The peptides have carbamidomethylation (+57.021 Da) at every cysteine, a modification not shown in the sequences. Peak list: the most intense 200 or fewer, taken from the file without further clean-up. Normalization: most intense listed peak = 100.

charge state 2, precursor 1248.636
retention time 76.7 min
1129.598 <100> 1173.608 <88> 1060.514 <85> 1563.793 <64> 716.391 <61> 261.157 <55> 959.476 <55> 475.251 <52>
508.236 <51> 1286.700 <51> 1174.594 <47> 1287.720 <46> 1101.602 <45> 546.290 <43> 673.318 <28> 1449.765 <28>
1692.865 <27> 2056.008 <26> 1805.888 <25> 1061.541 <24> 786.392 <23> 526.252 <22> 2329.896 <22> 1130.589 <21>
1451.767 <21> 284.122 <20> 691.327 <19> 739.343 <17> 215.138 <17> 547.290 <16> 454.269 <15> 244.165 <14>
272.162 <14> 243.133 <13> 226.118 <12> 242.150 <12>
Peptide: ELATEFLENYLLTNEGLADVNK, probability 0.99
Matched intensity: 59%
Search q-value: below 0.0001
Precursor neutral mass: 2495.257 Da
Interpreted peaks:
215.138: a2
242.150: internal GLA
243.133: b2
261.157: y2
475.251: y4
526.252: b5-H2O
546.290: y5
547.290: y5 isotope
673.318: b6-H2O
691.327: b6
716.391: y7
786.392: b7-H2O
959.476: y9
1060.514: y10
1173.608: y11
1286.700: y12
1449.765: y13
1563.793: y14
1692.865: y15

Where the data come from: The peptides come from proteins digested with trypsin. Tandem mass spectra were obtained on Q Exactive HF by means of HCD fragmentation.